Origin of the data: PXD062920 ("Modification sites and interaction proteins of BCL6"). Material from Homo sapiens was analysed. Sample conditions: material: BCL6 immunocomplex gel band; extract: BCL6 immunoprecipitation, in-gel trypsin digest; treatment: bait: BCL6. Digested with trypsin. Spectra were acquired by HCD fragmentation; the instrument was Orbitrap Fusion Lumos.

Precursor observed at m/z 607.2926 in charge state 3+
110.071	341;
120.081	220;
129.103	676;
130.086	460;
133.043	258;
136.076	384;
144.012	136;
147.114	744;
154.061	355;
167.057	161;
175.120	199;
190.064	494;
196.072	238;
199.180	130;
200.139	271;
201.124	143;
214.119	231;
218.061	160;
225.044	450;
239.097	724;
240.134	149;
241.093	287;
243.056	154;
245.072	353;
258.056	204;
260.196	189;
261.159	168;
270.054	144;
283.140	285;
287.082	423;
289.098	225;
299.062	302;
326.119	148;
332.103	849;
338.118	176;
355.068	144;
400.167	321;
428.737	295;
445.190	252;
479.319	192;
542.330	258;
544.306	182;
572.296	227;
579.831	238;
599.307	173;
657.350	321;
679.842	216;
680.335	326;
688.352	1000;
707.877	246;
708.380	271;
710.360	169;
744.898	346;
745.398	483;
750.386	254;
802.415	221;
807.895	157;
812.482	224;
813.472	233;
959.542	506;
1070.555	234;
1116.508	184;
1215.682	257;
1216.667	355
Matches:
1) (+57.02)-C(+57.02)NIC(+57.02)GAQFNRPANLK (probable, 90%)
Modified residues: carbamidomethylation on the N-terminus, carbamidomethylation on C1 and carbamidomethylation on C4; Molecular formula: C75H122N26O23S2; Calculated monoisotopic mass: 1818.8618 Da; Precursor mass error: -3.2 ppm; Matched intensity: 45%; Bond coverage: 11 of 14; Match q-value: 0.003; Protein: B-cell lymphoma 6 protein (BCL6, P41182); Location: 576-590; Species: Homo sapiens; Residues the ladder does not order: N9-R10, P11-N13
Matched peaks: immonium F 120.081, y1-H2O 129.103, y1-NH3 130.086, immonium C(cam) 133.043, y1 147.114, a1 190.064, b1 218.061, y2 260.196, int PAN 283.140, int C(+57.02)GA 289.098, b2 332.103, b3 445.190, y5 542.330, y9(2+) 544.306, y10(2+) 579.831, y12-NH3(2+) 679.842, y12(2+) 688.352, y13(2+) 744.898, y13(2+) M+1 745.398, y7 812.482, y8 959.542, y11 1215.682